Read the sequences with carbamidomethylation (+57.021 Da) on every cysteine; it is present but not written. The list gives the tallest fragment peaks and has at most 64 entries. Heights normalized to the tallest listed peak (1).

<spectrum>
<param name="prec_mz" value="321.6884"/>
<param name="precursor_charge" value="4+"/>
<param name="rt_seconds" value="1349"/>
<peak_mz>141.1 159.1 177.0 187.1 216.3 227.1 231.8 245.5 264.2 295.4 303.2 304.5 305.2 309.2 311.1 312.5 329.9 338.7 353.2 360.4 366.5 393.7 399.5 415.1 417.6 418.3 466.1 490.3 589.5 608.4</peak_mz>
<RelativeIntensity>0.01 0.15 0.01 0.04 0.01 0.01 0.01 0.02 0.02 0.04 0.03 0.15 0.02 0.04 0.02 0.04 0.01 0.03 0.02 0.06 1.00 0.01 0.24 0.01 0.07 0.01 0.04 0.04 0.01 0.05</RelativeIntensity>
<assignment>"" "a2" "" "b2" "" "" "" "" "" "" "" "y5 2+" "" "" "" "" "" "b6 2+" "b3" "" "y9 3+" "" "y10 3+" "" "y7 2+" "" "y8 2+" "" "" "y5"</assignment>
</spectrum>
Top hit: SVR[+10.0083]PPEPYK[+8.0142]GK[+8.0142]
Confidence: confident, 99%
Other candidates: none
Molecular formula: C39[13C]18H92N8[15N]8O16
Monoisotopic mass: 1282.7244 Da
Share of listed intensity explained: 81%
Bonds covered: 5 of 10
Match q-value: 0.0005
Order not shown by the fragments: P5-E6, P7-K11

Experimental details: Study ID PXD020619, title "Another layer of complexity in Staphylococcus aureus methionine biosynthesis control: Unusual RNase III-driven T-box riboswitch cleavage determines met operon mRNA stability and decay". The sample material stems from Staphylococcus aureus subsp. aureus str. Newman. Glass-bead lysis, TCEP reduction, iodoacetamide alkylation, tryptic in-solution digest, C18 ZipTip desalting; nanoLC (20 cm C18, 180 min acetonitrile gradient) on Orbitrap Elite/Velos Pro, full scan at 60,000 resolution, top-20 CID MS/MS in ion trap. Enzymatic digestion was performed using trypsin. Tandem mass spectra were obtained by CID. Fragment tolerance: 0.5 m/z.